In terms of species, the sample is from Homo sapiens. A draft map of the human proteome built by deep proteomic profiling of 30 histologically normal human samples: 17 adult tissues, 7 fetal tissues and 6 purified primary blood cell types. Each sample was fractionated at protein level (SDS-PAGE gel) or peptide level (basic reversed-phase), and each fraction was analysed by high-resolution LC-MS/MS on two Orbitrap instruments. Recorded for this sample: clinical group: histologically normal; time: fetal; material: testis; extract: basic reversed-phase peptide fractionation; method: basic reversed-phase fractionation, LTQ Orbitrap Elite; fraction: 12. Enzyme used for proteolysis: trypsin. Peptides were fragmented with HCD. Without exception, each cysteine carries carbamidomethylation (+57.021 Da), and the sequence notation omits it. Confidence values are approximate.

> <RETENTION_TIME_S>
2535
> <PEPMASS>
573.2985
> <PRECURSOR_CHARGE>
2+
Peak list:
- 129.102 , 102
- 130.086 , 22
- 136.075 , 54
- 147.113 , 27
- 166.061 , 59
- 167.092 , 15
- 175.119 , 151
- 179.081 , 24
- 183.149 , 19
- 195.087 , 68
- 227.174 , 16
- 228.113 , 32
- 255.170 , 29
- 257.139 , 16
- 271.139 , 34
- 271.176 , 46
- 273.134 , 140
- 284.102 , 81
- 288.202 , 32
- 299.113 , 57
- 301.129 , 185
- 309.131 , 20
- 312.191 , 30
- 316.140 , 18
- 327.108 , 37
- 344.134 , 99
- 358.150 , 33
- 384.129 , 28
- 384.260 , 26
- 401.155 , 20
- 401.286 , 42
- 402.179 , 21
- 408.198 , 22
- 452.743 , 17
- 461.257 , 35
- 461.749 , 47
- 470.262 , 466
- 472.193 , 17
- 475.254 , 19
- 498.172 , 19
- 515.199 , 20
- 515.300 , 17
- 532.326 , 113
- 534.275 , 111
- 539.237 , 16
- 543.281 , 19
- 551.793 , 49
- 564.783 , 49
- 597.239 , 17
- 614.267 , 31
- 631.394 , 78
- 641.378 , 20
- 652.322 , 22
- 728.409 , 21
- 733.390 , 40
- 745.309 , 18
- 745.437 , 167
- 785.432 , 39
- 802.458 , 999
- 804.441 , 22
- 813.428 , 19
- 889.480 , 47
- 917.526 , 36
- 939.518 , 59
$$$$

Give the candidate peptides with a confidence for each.
(+43.01)-YHGNVMLLR
Confidence: high
Not ruled out: none close

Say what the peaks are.
802.458: y7, 470.262: y8 2+, 745.437: y6, 175.119: y1, 532.326: y4, 344.134: b2, 631.394: y5, 195.087: internal-HG, 939.518: y8, 136.075: imm. Y, 564.783: prec-NH3 2+, 461.749: y8-NH3 2+, 271.176: y2-NH3, 401.286: y3, 785.432: y7-NH3, 271.139: internal-GNV, 288.202: y2, 614.267: b5, 384.260: y3-NH3, 179.081: a1, 408.198: internal-HGNV, 728.409: y6-NH3, 402.179: internal-GNVM, 309.131: internal-HGN, 401.155: b3, 515.199: b4, 498.172: b4-NH3, 316.140: a2, 745.309: b6, 597.239: b5-NH3, 515.300: y4-NH3, 227.174: internal-LL, 167.092: internal-HG-CO

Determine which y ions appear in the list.
y1, y2, y3, y4, y5, y6, y7 and y8.

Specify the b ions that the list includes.
b2, b3, b4, b5 and b6.

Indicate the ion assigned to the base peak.
At m/z 802.458: y7, corresponding to the last 7 residues (GNVMLLR), charge 1+.

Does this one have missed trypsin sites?
There are none.